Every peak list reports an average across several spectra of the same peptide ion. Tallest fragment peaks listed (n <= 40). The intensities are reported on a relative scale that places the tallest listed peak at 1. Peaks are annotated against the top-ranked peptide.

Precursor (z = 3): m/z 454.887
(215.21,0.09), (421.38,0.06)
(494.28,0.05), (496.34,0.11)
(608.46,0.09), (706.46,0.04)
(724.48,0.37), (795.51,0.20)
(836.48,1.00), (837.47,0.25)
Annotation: [(608.46, "y10++"), (836.48, "y7"), (837.47, "y7 M+1")]
Shortlist:
1) FIEHC[Carbamidomethyl]LSSVDR (0.60)
2) another sequence or form (0.40)

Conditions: Species: Zea mays. Fragmentation = HCD. The fragment scans are low resolution (about ±0.5 m/z).